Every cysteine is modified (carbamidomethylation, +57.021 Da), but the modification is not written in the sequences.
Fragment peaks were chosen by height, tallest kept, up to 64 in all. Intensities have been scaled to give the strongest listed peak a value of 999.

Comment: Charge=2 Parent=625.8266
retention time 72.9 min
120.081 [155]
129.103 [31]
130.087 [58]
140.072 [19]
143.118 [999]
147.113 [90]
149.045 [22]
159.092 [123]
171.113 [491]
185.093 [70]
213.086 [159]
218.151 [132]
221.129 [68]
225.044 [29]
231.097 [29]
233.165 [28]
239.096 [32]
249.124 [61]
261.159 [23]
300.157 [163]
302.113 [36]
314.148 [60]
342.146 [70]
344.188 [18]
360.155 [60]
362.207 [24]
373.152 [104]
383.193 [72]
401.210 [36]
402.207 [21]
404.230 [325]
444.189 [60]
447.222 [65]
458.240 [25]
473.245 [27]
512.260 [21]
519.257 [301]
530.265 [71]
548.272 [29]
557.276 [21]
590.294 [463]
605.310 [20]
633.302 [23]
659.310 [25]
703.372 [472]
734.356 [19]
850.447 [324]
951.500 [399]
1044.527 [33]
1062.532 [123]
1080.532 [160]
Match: GLETFLADWAK
Match confidence: 0.99
Modified residues: none
Calculated monoisotopic mass: 1249.6343 Da
Error: +3.5 ppm
Matched intensity: 90%
Source protein: Probable transaldolase (tal, Q57B82)
Protein positions: 201-211
Protein's organism: Brucella abortus
Observed mass: 1249.639 Da
Order not shown by the fragments: G1-L2
Ion assignments:
* 120.08 = imm. F
* 129.10 = y1-H2O
* 130.09 = y1-NH3
* 143.12 = a2
* 147.11 = y1
* 159.09 = imm. W
* 171.11 = b2
* 213.09 = int. ET-H2O
* 218.15 = y2
* 221.13 = int. TF-CO
* 231.10 = int. ET
* 233.17 = int. FL-CO
* 249.12 = int. TF
* 261.16 = int. FL
* 300.16 = b3
* 302.11 = int. DW
* 362.21 = int. TFL
* 373.15 = int. ADW
* 383.19 = b4-H2O
* 404.23 = y3
* 444.19 = int. ADWA
* 447.22 = int. FLAD
* 519.26 = y4
* 530.27 = b5-H2O
* 548.27 = b5
* 590.29 = y5
* 703.37 = y6
* 850.45 = y7
* 951.50 = y8
* 1062.53 = y9-H2O
* 1080.53 = y9

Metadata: The material is from Brucella abortus. Experimental condition: strain: 104-M; material: cells. Digestion protease: trypsin. Measured on Q Exactive.